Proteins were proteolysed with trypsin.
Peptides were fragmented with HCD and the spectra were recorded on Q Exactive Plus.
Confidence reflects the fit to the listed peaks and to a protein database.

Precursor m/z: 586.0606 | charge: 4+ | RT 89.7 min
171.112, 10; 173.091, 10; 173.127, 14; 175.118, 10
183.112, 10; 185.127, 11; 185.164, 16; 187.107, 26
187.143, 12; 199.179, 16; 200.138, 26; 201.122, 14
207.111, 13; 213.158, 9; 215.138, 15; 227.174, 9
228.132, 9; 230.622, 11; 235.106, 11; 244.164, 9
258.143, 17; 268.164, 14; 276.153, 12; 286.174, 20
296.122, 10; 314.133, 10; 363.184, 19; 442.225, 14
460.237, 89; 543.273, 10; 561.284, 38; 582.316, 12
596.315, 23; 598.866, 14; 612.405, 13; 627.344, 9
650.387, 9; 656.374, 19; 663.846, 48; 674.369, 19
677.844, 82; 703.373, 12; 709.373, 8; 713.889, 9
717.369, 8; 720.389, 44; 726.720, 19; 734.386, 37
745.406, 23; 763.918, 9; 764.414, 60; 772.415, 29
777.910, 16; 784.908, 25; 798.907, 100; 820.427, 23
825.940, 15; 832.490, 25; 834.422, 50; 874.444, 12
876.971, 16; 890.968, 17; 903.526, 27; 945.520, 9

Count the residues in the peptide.
The peptide is 20 residues long.

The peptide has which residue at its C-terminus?
Lysine [K].

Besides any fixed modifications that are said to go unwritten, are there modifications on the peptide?
No.

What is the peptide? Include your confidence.
1. YAERIFSRPAYIEALTPSEK 99%

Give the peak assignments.
y3-H2O++ 173.09, int AL 185.13, int LT-CO 187.14, a2 207.11, int LT 215.14, y4++ 230.62, b2 235.11, y2-H2O 258.14, int ALT-H2O 268.16, y2 276.15, int ALT 286.17, int PSE-H2O 296.12, int PSE 314.13, y3 363.18, y4-H2O 442.23, y4 460.24, y5-H2O 543.27, y5 561.28, b10++ 596.32, y6 674.37, b11++ 677.84, y19+++ 726.72, b12++ 734.39, y7 745.41, b13++ 798.91, b14++ 834.42, y8 874.44, b15++ 890.97